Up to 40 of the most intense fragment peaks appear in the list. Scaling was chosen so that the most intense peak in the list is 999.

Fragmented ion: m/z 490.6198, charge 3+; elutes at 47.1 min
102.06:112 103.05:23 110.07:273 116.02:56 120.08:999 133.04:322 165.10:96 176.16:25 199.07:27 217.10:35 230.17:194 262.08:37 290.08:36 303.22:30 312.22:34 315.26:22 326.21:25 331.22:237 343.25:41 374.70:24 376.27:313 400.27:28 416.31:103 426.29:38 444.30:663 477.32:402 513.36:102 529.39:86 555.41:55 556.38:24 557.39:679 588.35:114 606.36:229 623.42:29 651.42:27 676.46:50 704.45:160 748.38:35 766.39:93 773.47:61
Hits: {"(tmt)-TIIFC(cam)ETK(tmt)": "99%"}
Modifications: a TMT 6/10/11-plex tag on the N-terminus, carbamidomethylation on C5 and a TMT 6/10/11-plex tag on K8; Elemental formula: C61[13C]8H114N12[15N]2O18S; Theoretical neutral mass: 1468.8365 Da; Matched intensity: 83%; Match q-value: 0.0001; Measured neutral mass: 1468.838 Da; Order not shown by the fragments: none
Matched peaks: {"120.08": "immonium F", "557.39": "b3", "444.30": "b2", "477.32": "y2", "133.04": "immonium C(cam)", "376.27": "y1", "331.22": "b1", "606.36": "y3", "230.17": "intact tag", "704.45": "b4", "588.35": "y3-H2O", "102.06": "immonium E", "416.31": "a2", "766.39": "y4", "529.39": "a3", "676.46": "a4", "426.29": "b2-H2O", "262.08": "internal C(cam)E-CO", "290.08": "internal C(cam)E", "748.38": "y4-H2O", "303.22": "a1", "374.70": "y4-H2O++"}

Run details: Biological source: Homo sapiens. Recorded for this sample: strain: A549; material: cells; time: 3 days after transfection; medium: DMEM with 10% fetal calf serum; mixed conditions: siControl and siKMT9alpha knock-down, 4 replicates each. Protein cleavage by trypsin. Mass spectrometer Q Exactive, fragmentation HCD.